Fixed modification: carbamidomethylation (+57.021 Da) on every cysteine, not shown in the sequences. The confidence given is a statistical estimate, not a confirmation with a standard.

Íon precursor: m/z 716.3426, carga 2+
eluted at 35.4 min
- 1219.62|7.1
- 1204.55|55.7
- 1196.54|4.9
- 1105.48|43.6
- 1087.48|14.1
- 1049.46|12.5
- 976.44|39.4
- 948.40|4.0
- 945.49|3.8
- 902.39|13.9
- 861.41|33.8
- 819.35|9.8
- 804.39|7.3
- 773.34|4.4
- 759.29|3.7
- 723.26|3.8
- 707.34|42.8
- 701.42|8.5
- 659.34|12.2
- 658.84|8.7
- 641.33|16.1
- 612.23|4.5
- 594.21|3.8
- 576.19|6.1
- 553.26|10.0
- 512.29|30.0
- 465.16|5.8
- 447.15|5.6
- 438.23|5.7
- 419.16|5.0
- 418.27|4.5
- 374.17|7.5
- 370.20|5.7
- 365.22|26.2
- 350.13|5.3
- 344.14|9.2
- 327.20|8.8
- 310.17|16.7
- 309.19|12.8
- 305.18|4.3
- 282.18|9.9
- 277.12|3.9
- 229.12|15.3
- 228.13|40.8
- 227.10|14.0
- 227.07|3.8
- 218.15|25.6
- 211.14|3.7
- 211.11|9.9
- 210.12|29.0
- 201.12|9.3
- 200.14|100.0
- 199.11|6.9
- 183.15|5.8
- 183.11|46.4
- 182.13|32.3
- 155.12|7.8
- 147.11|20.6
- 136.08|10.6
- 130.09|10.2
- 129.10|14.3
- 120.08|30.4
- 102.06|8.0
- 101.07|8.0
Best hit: QVVEDGYEFFAK (confident)
PTMs: none
Molecular formula: C67H94N14O21
Calculated monoisotopic mass: 1430.6718 Da
Share of listed intensity explained: 76%
Bonds covered: 10 of 11
Precursor neutral mass: 1430.671 Da
Stretches of unproven order: Q1-V2
Assigned peaks: 101.07 is a1, 102.06 is imm. E, 120.08 is imm. F, 129.10 is y1-H2O, 130.09 is y1-NH3, 136.08 is imm. Y, 147.11 is y1, 200.14 is a2, 201.12 is y2-NH3, 210.12 is b2-H2O, 211.11 is b2-NH3, 218.15 is y2, 228.13 is b2, 229.12 is internal VE, 277.12 is internal EF, 309.19 is b3-H2O, 310.17 is b3-NH3, 327.20 is b3, 344.14 is internal VED, 350.13 is internal GYE, 365.22 is y3, 438.23 is b4-H2O, 465.16 is internal EDGY, 512.29 is y4, 553.26 is b5-H2O, 641.33 is y5, 707.34 is p-H2O++, 773.34 is b7-H2O, 804.39 is y6, 861.41 is y7, 902.39 is b8-H2O, 976.44 is y8, 1049.46 is b9-H2O, 1087.48 is y9-H2O, 1105.48 is y9, 1196.54 is b10-H2O, 1204.55 is y10

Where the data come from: This one is from Homo sapiens. Which fragmentation method? HCD.